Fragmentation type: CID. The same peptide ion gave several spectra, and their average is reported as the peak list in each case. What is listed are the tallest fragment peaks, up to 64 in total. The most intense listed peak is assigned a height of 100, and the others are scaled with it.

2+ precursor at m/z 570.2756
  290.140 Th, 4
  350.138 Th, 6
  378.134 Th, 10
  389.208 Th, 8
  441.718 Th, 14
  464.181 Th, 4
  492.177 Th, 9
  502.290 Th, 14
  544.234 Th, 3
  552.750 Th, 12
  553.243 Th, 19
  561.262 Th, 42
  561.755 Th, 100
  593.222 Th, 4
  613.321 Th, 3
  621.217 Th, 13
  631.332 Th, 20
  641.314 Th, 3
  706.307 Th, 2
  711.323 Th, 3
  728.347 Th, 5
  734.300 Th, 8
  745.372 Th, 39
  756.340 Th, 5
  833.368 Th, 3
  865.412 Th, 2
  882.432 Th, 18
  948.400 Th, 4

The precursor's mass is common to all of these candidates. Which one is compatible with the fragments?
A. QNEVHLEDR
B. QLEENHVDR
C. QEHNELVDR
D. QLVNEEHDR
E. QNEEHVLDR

C, that is, QEHNELVDR.

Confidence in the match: confident, 99%
What each peak is: {"y2": 290.140, "y3": 389.208, "y4": 502.290, "y5": 631.332, "y6": 745.372, "y7": 882.432, "y7++": 441.718, "y5-H2O": 613.321, "y6-NH3": 728.347, "b3-NH3": 378.134, "b4-NH3": 492.177, "b5-NH3": 621.217, "b6-NH3": 734.300, "b7-NH3": 833.368, "b8-NH3": 948.400, "precursor-H2O++": 561.262, "precursor-NH3++": 561.755}